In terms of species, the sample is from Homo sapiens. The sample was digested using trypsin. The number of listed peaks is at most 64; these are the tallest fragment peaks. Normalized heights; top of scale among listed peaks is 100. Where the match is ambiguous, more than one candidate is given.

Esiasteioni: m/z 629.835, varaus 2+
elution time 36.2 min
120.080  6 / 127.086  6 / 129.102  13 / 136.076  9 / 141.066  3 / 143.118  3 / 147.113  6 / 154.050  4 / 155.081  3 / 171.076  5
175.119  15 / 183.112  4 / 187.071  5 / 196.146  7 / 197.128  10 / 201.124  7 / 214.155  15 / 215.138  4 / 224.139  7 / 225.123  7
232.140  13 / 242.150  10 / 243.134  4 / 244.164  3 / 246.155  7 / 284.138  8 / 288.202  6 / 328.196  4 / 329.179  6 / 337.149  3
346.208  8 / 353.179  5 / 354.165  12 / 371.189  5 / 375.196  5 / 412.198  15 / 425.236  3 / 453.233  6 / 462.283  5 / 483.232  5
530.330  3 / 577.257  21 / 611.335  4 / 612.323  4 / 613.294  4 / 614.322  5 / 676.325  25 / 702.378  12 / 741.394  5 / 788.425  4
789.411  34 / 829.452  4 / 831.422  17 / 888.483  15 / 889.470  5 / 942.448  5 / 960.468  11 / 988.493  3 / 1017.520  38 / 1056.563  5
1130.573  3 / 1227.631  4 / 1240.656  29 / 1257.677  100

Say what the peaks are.
175.119 (y1+) | 246.155 (y2+) | 375.196 (y3+) | 577.257 (y5+) | 676.325 (y6+) | 789.411 (y7+) | 888.483 (y8+) | 1017.520 (y9+) | 242.150 (b2+) | 371.189 (b3+) | 224.139 (b2-H2O+) | 225.123 (b2-NH3+) | 353.179 (b3-H2O+) | 354.165 (b3-NH3+) | 453.233 (b4-NH3+) | 214.155 (a2+)

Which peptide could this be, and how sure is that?
QLEVLVSDQ[Deamidated]AR
Conf.: confident
Runners-up: none in contention